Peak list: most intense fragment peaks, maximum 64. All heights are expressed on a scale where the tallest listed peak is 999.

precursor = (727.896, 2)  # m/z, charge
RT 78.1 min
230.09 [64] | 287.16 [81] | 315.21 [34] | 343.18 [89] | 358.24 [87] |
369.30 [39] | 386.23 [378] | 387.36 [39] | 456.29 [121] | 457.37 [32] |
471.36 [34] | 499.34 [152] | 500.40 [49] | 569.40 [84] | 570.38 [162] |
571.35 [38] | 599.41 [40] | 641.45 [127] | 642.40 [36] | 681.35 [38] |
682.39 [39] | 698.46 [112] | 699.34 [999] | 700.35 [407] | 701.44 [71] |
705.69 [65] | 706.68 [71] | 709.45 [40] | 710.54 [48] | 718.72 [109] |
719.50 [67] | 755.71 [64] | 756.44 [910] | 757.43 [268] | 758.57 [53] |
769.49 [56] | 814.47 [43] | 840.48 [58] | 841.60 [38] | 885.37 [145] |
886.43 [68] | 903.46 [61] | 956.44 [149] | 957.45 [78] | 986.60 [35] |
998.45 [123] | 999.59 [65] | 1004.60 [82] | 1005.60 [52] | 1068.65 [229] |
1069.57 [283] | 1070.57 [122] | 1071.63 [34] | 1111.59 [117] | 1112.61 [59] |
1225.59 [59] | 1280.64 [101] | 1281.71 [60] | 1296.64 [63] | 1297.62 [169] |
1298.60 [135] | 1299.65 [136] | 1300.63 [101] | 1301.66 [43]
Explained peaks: 699.34 (y5) | 814.47 (y6 +D) | 885.37 (y7 +A) | 956.44 (y8 +A) | 1069.57 (y9 +I) | 287.16 (b1 +(+229.16)-G) | 386.23 (b2 +V) | 499.34 (b3 +I) | 570.38 (b4 +A) | 641.45 (b5 +A) | 756.44 (b6 +D) | 903.46 (b7 +F) | 1004.60 (b8 +T) | 1280.64 (b10 +FE) | 681.35 (y5-H2O) | 682.39 (y5-NH3) | 986.60 (b8-H2O) | 358.24 (a2) | 471.36 (a3) | 718.72 (parent-H2O++) | 387.36 (b2 iso1) | 500.40 (b3 iso1) | 571.35 (b4 iso1) | 642.40 (b5 iso1) | 700.35 (y5 iso1) | 757.43 (b6 iso1) | 886.43 (y7 iso1) | 957.45 (y8 iso1) | 1005.60 (b8 iso1) | 1070.57 (y9 iso1) | 1281.71 (b10 iso1)
Top candidate: (+229.16)-GVIAADFTFER, 99%
Elemental formula: C64[13C]4H104N15[15N]O19
Explained intensity: 67%
Bond coverage: 9 of 10
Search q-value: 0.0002
Source protein: Phosphoglucomutase (Synpcc7942_1268, Q31NS1)
Species: Synechococcus elongatus
Precursor neutral mass: 1453.777 Da
Residues whose order the peaks leave open: F9-E10

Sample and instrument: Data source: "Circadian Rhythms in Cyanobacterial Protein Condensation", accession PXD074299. The sample analysed here came from Synechococcus elongatus PCC 7942 = FACHB-805. Recorded for this sample: strain: PCC 7942; time: dawn; extract: soluble supernatant fraction. Cleaved with trypsin. Spectra from Orbitrap Fusion Lumos, fragmentation method CID. Fragments were measured at unit resolution, so match them within 0.5 m/z.